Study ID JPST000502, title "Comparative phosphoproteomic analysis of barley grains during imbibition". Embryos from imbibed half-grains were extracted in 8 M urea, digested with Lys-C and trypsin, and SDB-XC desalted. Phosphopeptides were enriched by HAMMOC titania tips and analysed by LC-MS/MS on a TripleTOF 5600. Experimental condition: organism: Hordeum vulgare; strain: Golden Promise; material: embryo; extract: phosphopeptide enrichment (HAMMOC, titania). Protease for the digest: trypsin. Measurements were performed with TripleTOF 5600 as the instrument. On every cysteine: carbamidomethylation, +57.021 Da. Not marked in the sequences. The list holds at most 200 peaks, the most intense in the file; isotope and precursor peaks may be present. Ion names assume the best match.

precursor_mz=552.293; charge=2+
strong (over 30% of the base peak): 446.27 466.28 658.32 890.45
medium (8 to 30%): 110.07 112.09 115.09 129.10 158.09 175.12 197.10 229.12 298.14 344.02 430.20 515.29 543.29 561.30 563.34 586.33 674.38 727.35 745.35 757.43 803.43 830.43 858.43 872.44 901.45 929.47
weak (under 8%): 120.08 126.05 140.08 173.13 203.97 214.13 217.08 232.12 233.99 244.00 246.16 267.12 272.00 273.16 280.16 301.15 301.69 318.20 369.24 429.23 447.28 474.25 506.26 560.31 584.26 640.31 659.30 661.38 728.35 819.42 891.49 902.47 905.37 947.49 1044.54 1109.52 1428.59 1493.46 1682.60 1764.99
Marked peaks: 175.12: y1, 246.16: y2, 446.27: y4, 561.30: y5, 674.38: y6, 803.43: y7, 890.45: y8, 214.13: b2, 430.20: b4, 543.29: b5, 658.32: b6, 745.35: b7, 858.43: b8, 929.47: b9, 158.09: y1-17, 872.44: y8-18, 197.10: b2-17, 640.31: b6-18, 727.35: b7-18, 273.16: a3, 429.23: int(LDSL), 447.28: y4 isotope, 728.35: b7-18 isotope
Suggested sequence: GRSELDSLAR (secure)
Formula: C44H78N16O17 | Theoretical neutral mass: 1102.5731 Da | Bonds covered: 8 of 9 | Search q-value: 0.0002 | Precursor neutral mass: 1102.571 Da